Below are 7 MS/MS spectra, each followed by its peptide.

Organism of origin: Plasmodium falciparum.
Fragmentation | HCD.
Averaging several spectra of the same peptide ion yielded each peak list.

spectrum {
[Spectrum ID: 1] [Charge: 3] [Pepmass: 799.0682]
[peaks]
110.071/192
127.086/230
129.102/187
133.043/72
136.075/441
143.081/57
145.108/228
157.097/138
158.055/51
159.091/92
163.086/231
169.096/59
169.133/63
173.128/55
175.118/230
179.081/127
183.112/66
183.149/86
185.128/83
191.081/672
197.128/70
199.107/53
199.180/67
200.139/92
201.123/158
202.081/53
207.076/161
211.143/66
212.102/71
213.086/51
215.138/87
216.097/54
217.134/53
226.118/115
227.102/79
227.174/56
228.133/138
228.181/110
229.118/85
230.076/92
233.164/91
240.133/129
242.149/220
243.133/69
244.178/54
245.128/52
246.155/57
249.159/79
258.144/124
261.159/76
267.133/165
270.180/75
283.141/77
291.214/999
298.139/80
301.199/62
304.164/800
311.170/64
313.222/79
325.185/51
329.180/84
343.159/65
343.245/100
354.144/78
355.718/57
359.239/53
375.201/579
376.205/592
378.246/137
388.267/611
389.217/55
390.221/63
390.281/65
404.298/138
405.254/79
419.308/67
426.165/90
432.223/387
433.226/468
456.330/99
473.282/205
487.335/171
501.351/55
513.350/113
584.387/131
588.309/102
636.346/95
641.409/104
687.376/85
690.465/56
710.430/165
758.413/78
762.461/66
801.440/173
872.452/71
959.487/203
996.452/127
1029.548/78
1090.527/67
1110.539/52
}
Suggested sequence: (itraq4)-VVLGAGC(cam)VEM(ox)LM(ox)SNAVDNLAR
ID confidence: strong, 90%
Lower-ranked matches: none in contention
Ion assignments:
175.12 → y1
145.11 → tag ion
473.28 → y4
959.49 → y9
801.44 → b7
584.39 → b5
513.35 → b4
641.41 → b6
588.31 → y5
343.25 → b2
456.33 → b3
687.38 → y6
758.41 → y7
1029.55 → b9
133.04 → imm(C(cam))
872.45 → y8
246.16 → y2
244.18 → b1
359.24 → y3

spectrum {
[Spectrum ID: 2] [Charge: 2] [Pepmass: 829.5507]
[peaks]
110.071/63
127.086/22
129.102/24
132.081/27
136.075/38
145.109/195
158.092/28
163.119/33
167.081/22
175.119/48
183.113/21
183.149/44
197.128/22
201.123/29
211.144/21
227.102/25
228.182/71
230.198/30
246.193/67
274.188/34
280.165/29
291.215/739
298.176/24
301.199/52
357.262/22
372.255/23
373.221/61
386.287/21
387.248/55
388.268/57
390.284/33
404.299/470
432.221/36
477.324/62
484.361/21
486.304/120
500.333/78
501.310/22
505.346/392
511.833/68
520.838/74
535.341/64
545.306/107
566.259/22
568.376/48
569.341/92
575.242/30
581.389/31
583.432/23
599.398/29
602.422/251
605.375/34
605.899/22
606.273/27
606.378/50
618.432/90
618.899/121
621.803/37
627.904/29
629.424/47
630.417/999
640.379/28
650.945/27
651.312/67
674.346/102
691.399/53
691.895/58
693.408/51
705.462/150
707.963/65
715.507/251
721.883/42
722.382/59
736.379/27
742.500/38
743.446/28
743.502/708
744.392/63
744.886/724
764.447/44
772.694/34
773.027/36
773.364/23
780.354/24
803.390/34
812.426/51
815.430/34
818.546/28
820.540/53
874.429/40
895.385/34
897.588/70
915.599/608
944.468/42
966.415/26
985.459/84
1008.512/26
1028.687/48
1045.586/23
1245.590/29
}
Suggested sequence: (itraq4)-VNK(itraq4)IPLSITLK(itraq4)
ID confidence: very strong, 99%
Lower-ranked matches: none in contention
Ion assignments:
630.42 → b3
291.22 → y1
743.50 → b4
915.60 → y7
404.30 → y2
505.35 → y3
715.51 → a4
602.42 → a3
145.11 → tag ion
705.46 → y5
618.90 → b9-H2O++
618.43 → y4
500.33 → NK(itraq4)I internal
520.84 → b7++
897.59 → y7-H2O
511.83 → b7-H2O++
707.96 → y10++
477.32 → b6++
387.25 → NK(itraq4) internal
820.54 → parent-H2O++
1028.69 → y8
568.38 → b8-H2O++
183.15 → IP-CO internal
274.19 → y1-NH3
201.12 → LS internal
280.17 → PLS-H2O internal
627.90 → b9++
818.55 → y6
650.95 → y9++
298.18 → PLS internal
183.11 → LS-H2O internal
386.29 → y2-H2O
211.14 → IP internal

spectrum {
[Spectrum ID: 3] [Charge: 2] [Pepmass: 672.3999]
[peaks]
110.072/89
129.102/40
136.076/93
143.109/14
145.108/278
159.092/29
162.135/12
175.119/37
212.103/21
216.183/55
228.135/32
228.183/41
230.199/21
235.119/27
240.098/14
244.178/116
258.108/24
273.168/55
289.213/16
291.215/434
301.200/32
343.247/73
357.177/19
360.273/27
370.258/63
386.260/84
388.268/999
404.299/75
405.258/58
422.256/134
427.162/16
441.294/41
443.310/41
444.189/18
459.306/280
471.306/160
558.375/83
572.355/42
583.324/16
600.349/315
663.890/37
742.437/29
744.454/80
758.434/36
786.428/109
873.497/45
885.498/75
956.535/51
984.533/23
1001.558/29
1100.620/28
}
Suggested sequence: (itraq4)-VVQEWVAPK(itraq4)
ID confidence: very strong, 99%
Lower-ranked matches: none in contention
Ion assignments:
388.27 → y2
291.22 → y1
600.35 → b4
459.31 → y3
145.11 → tag ion
471.31 → b3
244.18 → b1
786.43 → b5
558.38 → y4
744.45 → y5
885.50 → b6
343.25 → b2
370.26 → y2-H2O
216.18 → a1
956.54 → b7
873.50 → y6
572.36 → a4
441.29 → y3-H2O
443.31 → a3
663.89 → parent-NH3++
758.43 → a5
228.14 → VQ internal
1001.56 → y7
159.09 → imm(W)
1100.62 → y8
258.11 → QE internal
984.53 → y7-NH3
357.18 → VQE internal
444.19 → QEW internal
583.32 → b4-NH3
240.10 → QE-H2O internal

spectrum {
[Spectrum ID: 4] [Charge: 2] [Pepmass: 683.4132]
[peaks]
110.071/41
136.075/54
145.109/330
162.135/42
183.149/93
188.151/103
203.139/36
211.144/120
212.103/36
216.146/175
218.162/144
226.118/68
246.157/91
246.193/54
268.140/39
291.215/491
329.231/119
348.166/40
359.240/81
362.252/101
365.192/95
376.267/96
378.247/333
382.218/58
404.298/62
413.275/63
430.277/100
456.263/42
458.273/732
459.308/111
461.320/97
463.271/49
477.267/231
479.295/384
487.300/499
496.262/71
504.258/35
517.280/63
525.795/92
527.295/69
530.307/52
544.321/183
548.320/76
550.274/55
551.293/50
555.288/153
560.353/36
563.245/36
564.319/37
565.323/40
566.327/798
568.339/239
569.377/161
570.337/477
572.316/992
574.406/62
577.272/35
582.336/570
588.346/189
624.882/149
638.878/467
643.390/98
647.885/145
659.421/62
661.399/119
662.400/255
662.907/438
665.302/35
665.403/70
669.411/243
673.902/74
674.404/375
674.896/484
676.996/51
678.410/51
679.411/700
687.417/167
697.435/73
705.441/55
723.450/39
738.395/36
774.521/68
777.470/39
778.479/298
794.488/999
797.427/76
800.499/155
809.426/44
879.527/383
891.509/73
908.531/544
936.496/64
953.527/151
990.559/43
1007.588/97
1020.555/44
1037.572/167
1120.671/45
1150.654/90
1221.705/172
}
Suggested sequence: (itraq4)-TLQTVLSTSK(itraq4)
ID confidence: very strong, 99%
Lower-ranked matches: none in contention
Ion assignments:
566.33 → y4
679.41 → y5
487.30 → b3
291.22 → y1
674.90 → parent-NH3++
570.34 → b4-H2O
479.30 → y3
879.53 → y7
674.40 → parent-H2O++
378.25 → y2
145.11 → tag ion
778.48 → y6
669.41 → b5-H2O
588.35 → b4
687.42 → b5
800.50 → b6
218.16 → a1
661.40 → y5-H2O
459.31 → a3
1007.59 → y8
246.16 → b1
359.24 → b2
548.32 → y4-H2O
659.42 → a5
1120.67 → y9
990.56 → y8-NH3
560.35 → a4

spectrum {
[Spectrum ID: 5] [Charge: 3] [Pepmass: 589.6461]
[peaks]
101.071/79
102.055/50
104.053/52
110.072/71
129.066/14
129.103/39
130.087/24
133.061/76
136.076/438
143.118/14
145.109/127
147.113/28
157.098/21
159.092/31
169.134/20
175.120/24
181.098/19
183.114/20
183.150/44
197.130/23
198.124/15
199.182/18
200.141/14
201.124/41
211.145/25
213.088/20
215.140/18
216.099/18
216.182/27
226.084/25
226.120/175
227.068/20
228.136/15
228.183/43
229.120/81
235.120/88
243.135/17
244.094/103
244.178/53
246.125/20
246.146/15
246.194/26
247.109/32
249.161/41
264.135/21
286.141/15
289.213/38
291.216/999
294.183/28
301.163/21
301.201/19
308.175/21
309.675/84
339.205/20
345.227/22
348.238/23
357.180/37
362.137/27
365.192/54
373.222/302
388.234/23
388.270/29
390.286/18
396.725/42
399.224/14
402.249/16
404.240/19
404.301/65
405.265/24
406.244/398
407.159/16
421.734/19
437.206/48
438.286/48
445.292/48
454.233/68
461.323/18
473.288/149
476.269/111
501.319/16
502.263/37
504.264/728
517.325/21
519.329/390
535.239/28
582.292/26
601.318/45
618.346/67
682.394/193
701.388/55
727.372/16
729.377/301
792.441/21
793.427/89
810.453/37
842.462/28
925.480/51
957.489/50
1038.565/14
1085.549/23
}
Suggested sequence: (itraq4)-VEMPQLDQYLDK(itraq4)
ID confidence: very strong, 99%
Lower-ranked matches: none in contention
Ion assignments:
291.22 → y1
504.26 → b3
136.08 → imm(Y)
406.24 → y2
519.33 → y3
373.22 → b2
729.38 → b5
682.39 → y4
226.12 → PQ internal
145.11 → tag ion
476.27 → a3
244.09 → DQ internal
793.43 → y5-NH3
229.12 → LD internal
101.07 → imm(Q)
454.23 → PQLD internal
701.39 → a5
244.18 → b1
104.05 → imm(M)
925.48 → y6
102.06 → imm(E)
957.49 → b7
601.32 → b4
396.73 → y5-H2O++
201.12 → LD-CO internal
810.45 → y5
357.18 → QLD internal
842.46 → b6
216.18 → a1
582.29 → PQLDQ internal
1085.55 → b8
388.23 → y2-H2O
345.23 → a2
792.44 → y5-H2O
339.21 → PQL internal
216.10 → DQ-CO internal
407.16 → DQY internal
501.32 → y3-H2O
198.12 → PQ-CO internal
1038.57 → y7

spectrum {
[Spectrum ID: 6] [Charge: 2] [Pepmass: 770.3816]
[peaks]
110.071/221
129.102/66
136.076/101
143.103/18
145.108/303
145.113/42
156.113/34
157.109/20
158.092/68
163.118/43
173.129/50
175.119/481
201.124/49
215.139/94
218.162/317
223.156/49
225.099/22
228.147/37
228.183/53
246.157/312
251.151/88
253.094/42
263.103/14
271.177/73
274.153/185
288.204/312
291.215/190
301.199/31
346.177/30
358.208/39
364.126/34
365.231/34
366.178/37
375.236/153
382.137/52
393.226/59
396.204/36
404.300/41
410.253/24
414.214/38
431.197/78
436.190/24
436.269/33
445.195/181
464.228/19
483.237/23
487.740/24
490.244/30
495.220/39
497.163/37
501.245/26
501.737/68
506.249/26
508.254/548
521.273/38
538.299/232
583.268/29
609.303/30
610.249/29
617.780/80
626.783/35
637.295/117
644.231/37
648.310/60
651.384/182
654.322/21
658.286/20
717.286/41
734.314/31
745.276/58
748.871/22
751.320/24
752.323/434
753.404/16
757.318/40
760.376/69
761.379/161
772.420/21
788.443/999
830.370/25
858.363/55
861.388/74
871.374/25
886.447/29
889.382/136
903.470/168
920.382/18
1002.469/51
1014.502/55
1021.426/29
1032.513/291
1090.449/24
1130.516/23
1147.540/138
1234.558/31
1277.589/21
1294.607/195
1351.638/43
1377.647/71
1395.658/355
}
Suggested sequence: (itraq4)-TFDEDHLYSIR
ID confidence: very strong, 99%
Lower-ranked matches: none in contention
Ion assignments:
788.44 → y6
508.25 → b3
175.12 → y1
752.32 → b5
218.16 → a1
246.16 → b1
288.20 → y2
145.11 → tag ion
1032.51 → y8
538.30 → y4
110.07 → imm(H)
1294.61 → y10
651.38 → y5
445.20 → b6++
903.47 → y7
761.38 → parent-H2O++
375.24 → y3
1147.54 → y9
889.38 → b6
637.30 → b4
136.08 → imm(Y)
251.15 → HL internal
617.78 → b9-H2O++
861.39 → a6
271.18 → y2-NH3
158.09 → y1-NH3
501.74 → b7++
393.23 → b2
1014.50 → y8-H2O
382.14 → EDH internal
1002.47 → b7
173.13 → SI-CO internal
201.12 → SI internal
223.16 → HL-CO internal
253.09 → DH internal
358.21 → y3-NH3
495.22 → EDHL internal
521.27 → y4-NH3
414.21 → HLY internal
366.18 → DHL internal
497.16 → DEDH internal
626.78 → b9++
365.23 → a2
364.13 → EDH-H2O internal
1234.56 → b9-H2O
734.31 → b5-H2O
490.24 → b3-H2O
609.30 → a4
583.27 → b8++
886.45 → y7-NH3
501.25 → HLYS internal
871.37 → b6-H2O
436.19 → b6-H2O++
1130.52 → y9-NH3
225.10 → DH-CO internal
1277.59 → y10-NH3
157.11 → y1-H2O
263.10 → FD internal

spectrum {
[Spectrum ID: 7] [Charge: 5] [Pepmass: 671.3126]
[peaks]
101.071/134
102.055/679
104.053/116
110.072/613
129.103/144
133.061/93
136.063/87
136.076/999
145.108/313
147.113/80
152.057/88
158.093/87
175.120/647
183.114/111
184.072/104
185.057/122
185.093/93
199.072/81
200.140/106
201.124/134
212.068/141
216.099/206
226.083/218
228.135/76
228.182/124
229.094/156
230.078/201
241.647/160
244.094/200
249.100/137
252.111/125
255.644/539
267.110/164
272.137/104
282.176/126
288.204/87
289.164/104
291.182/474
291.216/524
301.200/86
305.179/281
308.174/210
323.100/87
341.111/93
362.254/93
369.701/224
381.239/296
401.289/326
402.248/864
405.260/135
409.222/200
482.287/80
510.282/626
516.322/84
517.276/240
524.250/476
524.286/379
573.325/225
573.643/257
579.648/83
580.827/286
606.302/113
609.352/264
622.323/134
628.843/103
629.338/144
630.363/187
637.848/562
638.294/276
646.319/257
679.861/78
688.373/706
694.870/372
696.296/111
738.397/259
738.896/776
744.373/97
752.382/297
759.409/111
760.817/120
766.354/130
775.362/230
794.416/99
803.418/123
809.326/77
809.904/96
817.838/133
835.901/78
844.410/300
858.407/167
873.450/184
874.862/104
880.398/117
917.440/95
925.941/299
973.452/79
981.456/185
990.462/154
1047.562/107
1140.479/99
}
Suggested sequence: (itraq4)-YTNNQNMEHNENNETTNIK(itraq4)EEDLNR
ID confidence: very strong, 99%
Lower-ranked matches: none in contention
Ion assignments:
136.08 → imm(Y)
402.25 → y3
738.90 → y11++
688.37 → y10++
102.06 → imm(E)
175.12 → y1
110.07 → imm(H)
637.85 → y9++
524.29 → y7++
145.11 → tag ion
580.83 → y8++
646.32 → y5
517.28 → y4
775.36 → y6
308.17 → b1
409.22 → b2
629.34 → y9-NH3++
101.07 → imm(Q)
803.42 → y12++
104.05 → imm(M)
1047.56 → y7
272.14 → y2-NH3
289.16 → y2
628.84 → y9-H2O++
794.42 → y12-H2O++
158.09 → y1-NH3
679.86 → y10-NH3++